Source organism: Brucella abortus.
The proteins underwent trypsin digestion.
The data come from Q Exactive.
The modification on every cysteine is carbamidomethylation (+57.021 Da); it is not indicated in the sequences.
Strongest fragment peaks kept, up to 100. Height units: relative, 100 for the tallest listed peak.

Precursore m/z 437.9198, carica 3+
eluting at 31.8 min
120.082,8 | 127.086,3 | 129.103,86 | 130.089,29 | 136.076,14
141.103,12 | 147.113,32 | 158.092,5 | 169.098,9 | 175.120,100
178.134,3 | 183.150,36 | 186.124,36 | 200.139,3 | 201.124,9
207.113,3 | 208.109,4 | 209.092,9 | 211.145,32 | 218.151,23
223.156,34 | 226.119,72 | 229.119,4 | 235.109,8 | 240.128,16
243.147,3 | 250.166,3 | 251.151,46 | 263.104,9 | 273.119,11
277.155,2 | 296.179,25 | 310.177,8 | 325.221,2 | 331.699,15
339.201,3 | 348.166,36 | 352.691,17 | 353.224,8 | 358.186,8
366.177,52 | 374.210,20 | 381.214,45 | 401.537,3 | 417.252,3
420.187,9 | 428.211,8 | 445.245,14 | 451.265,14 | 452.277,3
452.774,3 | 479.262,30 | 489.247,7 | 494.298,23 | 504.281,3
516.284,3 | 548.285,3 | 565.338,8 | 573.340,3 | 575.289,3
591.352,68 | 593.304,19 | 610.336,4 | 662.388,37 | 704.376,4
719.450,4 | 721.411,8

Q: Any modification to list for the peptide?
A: No, nothing to report.

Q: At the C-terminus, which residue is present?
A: K, that is, lysine.

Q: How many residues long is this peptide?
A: 11 residues long.

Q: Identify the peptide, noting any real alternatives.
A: HLDLNKPIYAK
ID confidence: confident

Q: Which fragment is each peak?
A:
147.11 → y1
218.15 → y2
381.21 → y3
494.30 → y4
591.35 → y5
296.18 → y5(2+)
719.45 → y6
417.25 → y7(2+)
251.15 → b2
366.18 → b3
479.26 → b4
593.30 → b5
129.10 → y1-H2O
130.09 → y1-NH3
200.14 → y2-H2O
201.12 → y2-NH3
348.17 → b3-H2O
575.29 → b5-H2O
704.38 → b6-NH3
352.69 → b6-NH3(2+)
223.16 → a2
451.27 → a4
183.15 → internal PI-CO
207.11 → internal YA-CO
211.15 → internal PI
229.12 → internal LD
235.11 → internal YA
243.15 → internal NK
277.16 → internal IY
374.21 → internal PIY
445.25 → internal PIYA
136.08 → imm(Y)

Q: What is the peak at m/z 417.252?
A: m/z 417.252 is due to y7(2+), that is, the last 7 residues (NKPIYAK), charge 2+.

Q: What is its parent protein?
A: Methionine adenosyltransferase (metK, Q57AA5), residues 377 to 387.

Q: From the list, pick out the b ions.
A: b2, b3, b4 and b5.